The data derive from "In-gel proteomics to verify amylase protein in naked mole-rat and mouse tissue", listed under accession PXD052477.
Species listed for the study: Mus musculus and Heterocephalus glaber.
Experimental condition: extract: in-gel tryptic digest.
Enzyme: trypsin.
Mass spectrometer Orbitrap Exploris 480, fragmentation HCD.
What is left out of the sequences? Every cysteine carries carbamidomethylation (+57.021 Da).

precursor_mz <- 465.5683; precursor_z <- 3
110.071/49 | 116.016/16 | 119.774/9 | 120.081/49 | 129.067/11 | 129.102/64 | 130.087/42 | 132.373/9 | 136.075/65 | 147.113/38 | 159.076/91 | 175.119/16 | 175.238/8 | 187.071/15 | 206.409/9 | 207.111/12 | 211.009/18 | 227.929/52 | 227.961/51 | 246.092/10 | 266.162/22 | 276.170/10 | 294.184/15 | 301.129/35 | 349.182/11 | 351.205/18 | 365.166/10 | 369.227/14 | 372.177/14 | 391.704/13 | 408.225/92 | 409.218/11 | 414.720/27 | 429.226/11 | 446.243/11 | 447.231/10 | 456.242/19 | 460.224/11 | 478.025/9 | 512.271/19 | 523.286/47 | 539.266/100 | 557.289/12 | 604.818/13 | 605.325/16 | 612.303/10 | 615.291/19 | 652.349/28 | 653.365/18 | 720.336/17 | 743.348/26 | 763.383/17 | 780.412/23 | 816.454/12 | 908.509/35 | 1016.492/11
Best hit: DAYHKQIMGGFK (99%)
Mods: none
Formula: C63H95N17O17S
Theoretical neutral mass: 1393.6813 Da
Intensity explained: 68%
Precursor neutral mass: 1393.683 Da
Order taken from the database: D1-A2
Peak annotations: H immonium = 110.071, F immonium = 120.081, y_1-H2O = 129.102, y_1-NH3 = 130.087, Y immonium = 136.075, y_1 = 147.113, a_2 = 159.076, b_2 = 187.071, internal MGG = 246.092, internal HK = 266.162, y_2-H2O = 276.170, y_2 = 294.184, internal YH = 301.129, y_3 = 351.205, b_6++ = 372.177, y_4 = 408.225, internal YHK = 429.226, y_8-NH3++ = 446.243, y_9++ = 523.286, y_5 = 539.266, internal YHKQ = 557.289, y_10++ = 604.818, b_5 = 615.291, y_6 = 652.349, b_6 = 743.348, y_7-NH3 = 763.383, y_7 = 780.412, y_8 = 908.509